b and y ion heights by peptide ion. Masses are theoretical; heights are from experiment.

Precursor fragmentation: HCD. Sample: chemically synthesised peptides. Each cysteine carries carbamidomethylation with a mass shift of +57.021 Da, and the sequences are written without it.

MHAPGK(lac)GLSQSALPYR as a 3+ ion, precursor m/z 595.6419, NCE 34
175.119 / 563 y1
218.121 / 87 y3^2
269.107 / 383 b2
338.182 / 102 y2
340.144 / 510 b3
347.671 / 71 b6^2
376.181 / 137 b7^2
435.235 / 852 y3
476.239 / 88 b9^2
548.319 / 404 y4
619.356 / 456 y5
694.334 / 143 b6
706.388 / 1000 y6
724.372 / 56 b14^2
751.356 / 488 b7
834.447 / 369 y7
864.440 / 238 b8
921.479 / 487 y8
951.472 / 74 b9
1091.584 / 95 y10

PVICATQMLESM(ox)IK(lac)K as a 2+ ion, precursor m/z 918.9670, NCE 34
147.113 / 250 y1
197.128 / 1000 b2
310.213 / 258 b3
347.229 / 370 y2
460.313 / 89 y3
607.348 / 114 y4
694.380 / 209 y5
823.423 / 138 y6
936.507 / 174 y7
1067.547 / 182 y8
1195.606 / 104 y9
1296.654 / 191 y10
1367.691 / 210 y11

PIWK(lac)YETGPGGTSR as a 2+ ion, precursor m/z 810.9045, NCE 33
175.119 / 63 y1
211.144 / 293 b2
262.151 / 25 y2
363.199 / 13 y3
397.223 / 171 b3
420.220 / 35 y4
477.242 / 15 y5
574.294 / 176 y6
597.340 / 183 b4
612.796 / 12 y11^2
631.316 / 293 y7
705.836 / 32 y12^2
732.363 / 331 y8
760.403 / 35 b5
861.406 / 451 y9
889.445 / 23 b6
1024.469 / 1000 y10
1224.585 / 490 y11
1410.665 / 498 y12
1523.749 / 50 y13

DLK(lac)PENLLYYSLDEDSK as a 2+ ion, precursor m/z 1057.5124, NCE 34
147.113 / 218 y1
229.118 / 277 b2
234.145 / 505 y2
349.172 / 198 y3
429.234 / 1000 b3
478.214 / 173 y4
593.241 / 293 y5
706.325 / 189 y6
793.357 / 605 y7
882.457 / 61 b7
956.421 / 580 y8
1119.484 / 753 y9
1232.568 / 422 y10
1345.652 / 87 y11
1459.695 / 150 y12
1588.738 / 45 y13
1685.791 / 530 y14